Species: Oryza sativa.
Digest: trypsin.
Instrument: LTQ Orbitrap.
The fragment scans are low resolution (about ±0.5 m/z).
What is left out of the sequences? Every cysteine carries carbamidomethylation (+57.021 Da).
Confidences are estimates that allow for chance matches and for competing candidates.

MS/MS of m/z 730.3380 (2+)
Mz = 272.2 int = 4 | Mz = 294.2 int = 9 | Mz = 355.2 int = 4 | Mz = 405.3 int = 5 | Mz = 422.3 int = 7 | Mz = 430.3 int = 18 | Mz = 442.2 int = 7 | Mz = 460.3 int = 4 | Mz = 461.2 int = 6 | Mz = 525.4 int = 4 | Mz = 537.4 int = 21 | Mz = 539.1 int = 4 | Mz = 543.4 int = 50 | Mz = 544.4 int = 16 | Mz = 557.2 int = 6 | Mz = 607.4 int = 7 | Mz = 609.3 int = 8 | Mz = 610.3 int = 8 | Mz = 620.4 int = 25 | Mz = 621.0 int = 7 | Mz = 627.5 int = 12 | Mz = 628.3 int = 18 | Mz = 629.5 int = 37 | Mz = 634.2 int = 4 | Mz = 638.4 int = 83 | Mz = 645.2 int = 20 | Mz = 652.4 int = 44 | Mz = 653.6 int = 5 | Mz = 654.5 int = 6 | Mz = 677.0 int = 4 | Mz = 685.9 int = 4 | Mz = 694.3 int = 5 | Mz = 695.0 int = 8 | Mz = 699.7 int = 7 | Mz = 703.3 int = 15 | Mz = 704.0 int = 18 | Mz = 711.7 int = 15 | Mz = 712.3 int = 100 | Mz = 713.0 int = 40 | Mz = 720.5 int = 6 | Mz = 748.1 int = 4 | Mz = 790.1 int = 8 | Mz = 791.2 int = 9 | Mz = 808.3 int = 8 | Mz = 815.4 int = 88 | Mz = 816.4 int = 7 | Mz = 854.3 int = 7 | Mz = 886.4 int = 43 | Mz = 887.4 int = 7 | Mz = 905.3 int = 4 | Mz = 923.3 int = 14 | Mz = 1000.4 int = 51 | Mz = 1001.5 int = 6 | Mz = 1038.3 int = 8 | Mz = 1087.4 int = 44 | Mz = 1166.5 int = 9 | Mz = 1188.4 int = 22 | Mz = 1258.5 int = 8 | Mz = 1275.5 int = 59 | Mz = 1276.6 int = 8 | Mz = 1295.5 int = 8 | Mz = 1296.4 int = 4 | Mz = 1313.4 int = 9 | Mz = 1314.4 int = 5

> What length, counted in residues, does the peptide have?
Number of residues: 13.

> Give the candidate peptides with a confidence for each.
AISTSNAYDDQFK (almost certain)

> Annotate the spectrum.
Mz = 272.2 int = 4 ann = b3 | Mz = 294.2 int = 9 ann = y2 | Mz = 355.2 int = 4 ann = b4-H2O | Mz = 405.3 int = 5 ann = none | Mz = 422.3 int = 7 ann = y3 | Mz = 430.3 int = 18 ann = none | Mz = 442.2 int = 7 ann = b5-H2O | Mz = 460.3 int = 4 ann = b5 | Mz = 461.2 int = 6 ann = none | Mz = 525.4 int = 4 ann = none | Mz = 537.4 int = 21 ann = y4 | Mz = 539.1 int = 4 ann = none | Mz = 543.4 int = 50 ann = none | Mz = 544.4 int = 16 ann = none | Mz = 557.2 int = 6 ann = b6-NH3 | Mz = 607.4 int = 7 ann = none | Mz = 609.3 int = 8 ann = none | Mz = 610.3 int = 8 ann = none | Mz = 620.4 int = 25 ann = none | Mz = 621.0 int = 7 ann = none | Mz = 627.5 int = 12 ann = none | Mz = 628.3 int = 18 ann = b7-NH3 | Mz = 629.5 int = 37 ann = none | Mz = 634.2 int = 4 ann = y5-H2O | Mz = 638.4 int = 83 ann = y11++ | Mz = 645.2 int = 20 ann = b7 | Mz = 652.4 int = 44 ann = y5 | Mz = 653.6 int = 5 ann = none | Mz = 654.5 int = 6 ann = none | Mz = 677.0 int = 4 ann = none | Mz = 685.9 int = 4 ann = none | Mz = 694.3 int = 5 ann = none | Mz = 695.0 int = 8 ann = y12++ | Mz = 699.7 int = 7 ann = none | Mz = 703.3 int = 15 ann = none | Mz = 704.0 int = 18 ann = none | Mz = 711.7 int = 15 ann = none | Mz = 712.3 int = 100 ann = none | Mz = 713.0 int = 40 ann = none | Mz = 720.5 int = 6 ann = none | Mz = 748.1 int = 4 ann = none | Mz = 790.1 int = 8 ann = none | Mz = 791.2 int = 9 ann = none | Mz = 808.3 int = 8 ann = b8 | Mz = 815.4 int = 88 ann = y6 | Mz = 816.4 int = 7 ann = y6 13C | Mz = 854.3 int = 7 ann = none | Mz = 886.4 int = 43 ann = y7 | Mz = 887.4 int = 7 ann = y7 13C | Mz = 905.3 int = 4 ann = b9-H2O | Mz = 923.3 int = 14 ann = b9 | Mz = 1000.4 int = 51 ann = y8 | Mz = 1001.5 int = 6 ann = y8 13C | Mz = 1038.3 int = 8 ann = b10 | Mz = 1087.4 int = 44 ann = y9 | Mz = 1166.5 int = 9 ann = b11 | Mz = 1188.4 int = 22 ann = y10 | Mz = 1258.5 int = 8 ann = y11-NH3 | Mz = 1275.5 int = 59 ann = y11 | Mz = 1276.6 int = 8 ann = y11 13C | Mz = 1295.5 int = 8 ann = b12-H2O | Mz = 1296.4 int = 4 ann = b12-H2O 13C | Mz = 1313.4 int = 9 ann = none | Mz = 1314.4 int = 5 ann = none